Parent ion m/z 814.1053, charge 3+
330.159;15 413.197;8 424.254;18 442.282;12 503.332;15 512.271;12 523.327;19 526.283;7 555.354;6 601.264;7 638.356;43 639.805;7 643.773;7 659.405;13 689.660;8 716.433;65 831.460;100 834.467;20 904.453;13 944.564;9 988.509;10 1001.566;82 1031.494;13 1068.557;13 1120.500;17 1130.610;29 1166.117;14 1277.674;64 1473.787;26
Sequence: SEIPVVQVDPVFEGLDGGVGSLVK
Chance of being right: 90%
Precursor error: +1.8 ppm
Share of listed intensity explained: 72%
Bonds covered: 8 of 23
Precursor neutral mass: 2439.294 Da
Fragment matches:
m/z 659.405: y7
m/z 716.433: y8
m/z 831.460: y9
m/z 1001.566: y11
m/z 1130.610: y12
m/z 1277.674: y13
m/z 1473.787: y15
m/z 526.283: b5
m/z 834.467: b8-H2O
m/z 424.254: internal-PVVQ
m/z 523.327: internal-PVVQV
m/z 638.356: internal-PVVQVD

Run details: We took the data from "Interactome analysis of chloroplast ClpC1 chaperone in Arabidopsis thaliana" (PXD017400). Organism: Arabidopsis thaliana. In vivo substrate trapping of the chloroplast chaperone CLPC1 in Arabidopsis thaliana. Rosette leaf extracts from plants expressing STREPII-tagged CLPC1 wild type or a Walker B trap mutant were affinity purified and analysed by gel-slice LC-MS/MS to find enriched interactors. Conditions of this sample: material: rosette leaf, StrepTactin affinity eluate. Proteins were proteolysed with trypsin. Instrument for these spectra: Q Exactive.